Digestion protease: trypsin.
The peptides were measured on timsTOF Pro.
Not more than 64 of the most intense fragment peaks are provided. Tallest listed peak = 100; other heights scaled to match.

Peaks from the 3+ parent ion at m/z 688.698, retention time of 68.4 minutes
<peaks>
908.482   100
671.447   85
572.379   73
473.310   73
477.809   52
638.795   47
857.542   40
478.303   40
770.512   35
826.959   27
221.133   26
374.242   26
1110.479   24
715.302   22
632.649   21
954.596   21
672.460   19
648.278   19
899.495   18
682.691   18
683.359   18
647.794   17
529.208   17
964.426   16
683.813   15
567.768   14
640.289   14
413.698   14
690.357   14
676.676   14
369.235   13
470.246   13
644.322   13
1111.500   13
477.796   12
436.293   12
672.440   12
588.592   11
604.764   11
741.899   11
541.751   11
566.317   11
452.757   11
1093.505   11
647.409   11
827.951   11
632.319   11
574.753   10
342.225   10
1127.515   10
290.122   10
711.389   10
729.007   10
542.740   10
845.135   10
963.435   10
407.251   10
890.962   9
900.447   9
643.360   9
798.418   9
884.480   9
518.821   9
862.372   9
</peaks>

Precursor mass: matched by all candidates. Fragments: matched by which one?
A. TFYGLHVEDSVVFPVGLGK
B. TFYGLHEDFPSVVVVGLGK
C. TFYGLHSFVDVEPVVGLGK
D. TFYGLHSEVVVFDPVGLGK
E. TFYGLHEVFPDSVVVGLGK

The answer is TFYGLHEDFPSVVVVGLGK, option B.

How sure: firm
Assignments: y(4) (374.24) | y(5) (473.31) | y(6) (572.38) | y(7) (671.45) | y(8) (770.51) | y(9) (857.54) | y(10) (954.60) | y(10)²⁺ (477.81) | y(14)²⁺ (741.90) | y(16)²⁺ (826.96) | y(17)²⁺ (908.48) | b(8) (963.44) | b(9) (1110.48) | b(11)²⁺ (647.79) | y(17)-H2O²⁺ (899.50) | b(11)-H2O²⁺ (638.80) | p-H2O³⁺ (682.69) | int HEDF (529.21)